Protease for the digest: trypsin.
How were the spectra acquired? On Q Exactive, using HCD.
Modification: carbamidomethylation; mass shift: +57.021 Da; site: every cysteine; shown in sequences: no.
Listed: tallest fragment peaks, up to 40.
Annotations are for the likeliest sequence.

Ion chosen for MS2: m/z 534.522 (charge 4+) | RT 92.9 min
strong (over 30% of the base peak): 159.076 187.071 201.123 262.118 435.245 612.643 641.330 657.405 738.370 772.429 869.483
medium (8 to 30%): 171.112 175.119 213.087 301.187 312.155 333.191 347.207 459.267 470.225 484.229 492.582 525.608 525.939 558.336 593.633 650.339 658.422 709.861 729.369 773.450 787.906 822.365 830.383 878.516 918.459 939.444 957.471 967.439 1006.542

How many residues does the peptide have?
21 residues in total.

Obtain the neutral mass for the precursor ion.
Subtract 1.00728 from the m/z and multiply the result by 4: 2134.059 Da.

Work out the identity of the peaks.
y8 869.483, y14(2+) 738.370, y18(3+) 612.643, y8(2+) 435.245, y6 657.405, b2 187.071, int GGF 262.118, a2 159.076, y7 772.429, y12(2+) 641.330, y15(2+) 787.906, y5 558.336, y18(2+) 918.459, y1 175.119, y13(2+) 709.861, int PD 213.087, y4 459.267, y17(3+) 593.633, y15(3+) M+1 525.939, y19(3+) 650.339, y14(3+) 492.582, y14-18(2+) 729.369, y9 1006.542, int PDV 312.155, y15(3+) 525.608, int IG 171.112

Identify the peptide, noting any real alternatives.
- ADIGGFVGHSSTHPDVVNAVR	99%